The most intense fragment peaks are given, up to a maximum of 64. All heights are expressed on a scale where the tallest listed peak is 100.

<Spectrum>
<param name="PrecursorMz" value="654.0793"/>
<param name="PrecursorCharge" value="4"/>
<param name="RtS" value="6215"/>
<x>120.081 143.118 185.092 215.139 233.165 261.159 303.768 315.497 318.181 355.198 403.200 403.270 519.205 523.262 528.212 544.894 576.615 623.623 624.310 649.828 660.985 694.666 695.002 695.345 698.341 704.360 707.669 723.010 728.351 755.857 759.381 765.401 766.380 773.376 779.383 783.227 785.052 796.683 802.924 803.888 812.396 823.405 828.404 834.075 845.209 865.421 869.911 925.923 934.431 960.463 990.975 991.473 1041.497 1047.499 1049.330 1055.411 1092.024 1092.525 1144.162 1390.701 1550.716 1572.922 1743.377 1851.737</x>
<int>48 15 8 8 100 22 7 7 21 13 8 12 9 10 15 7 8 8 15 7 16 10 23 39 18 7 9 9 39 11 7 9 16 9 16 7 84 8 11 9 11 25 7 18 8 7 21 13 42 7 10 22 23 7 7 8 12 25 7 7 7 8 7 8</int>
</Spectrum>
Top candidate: LFGLTTIEDLDKGYSHQATANYR (99%)
Mods: none | Monoisotopic mass: 2612.2871 Da | Precursor error: +0.4 ppm | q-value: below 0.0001 | Protein: Uncharacterized protein (CHLRE_16g665200v5, A8JF88) | Residues: 220-242 | Species: Chlamydomonas reinhardtii | Measured neutral mass: 2612.288 Da
Peak identities: {"120.08": "Imm-F", "215.14": "internal-LT", "233.17": "a2", "261.16": "b2", "318.18": "b3", "403.20": "y7-H2O++", "523.26": "y4", "624.31": "y5", "649.83": "prec-NH3++++", "660.99": "y17+++", "694.67": "y18+++", "695.00": "y18+++ isotope", "695.35": "y6", "698.34": "y12++", "728.35": "y19+++", "755.86": "y13++", "759.38": "b21+++", "785.05": "y21+++", "803.89": "y14-NH3++", "812.40": "y14++", "823.41": "y7", "834.08": "y22+++", "869.91": "y15++", "925.92": "y16-NH3++", "934.43": "y16++", "960.46": "y8", "990.98": "y17++", "991.47": "y17++ isotope", "1041.50": "y18++", "1047.50": "y9", "1092.02": "y19++", "1092.53": "y19++ isotope"}

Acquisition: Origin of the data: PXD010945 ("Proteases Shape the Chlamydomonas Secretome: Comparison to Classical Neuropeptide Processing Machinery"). Sample organism: Chlamydomonas reinhardtii. Recorded for this sample: material: soluble secretome of mating gametes; extract: SDS-PAGE gel slice, tryptic digest. Protease for the digest: trypsin. Acquisition instrument: Orbitrap Fusion.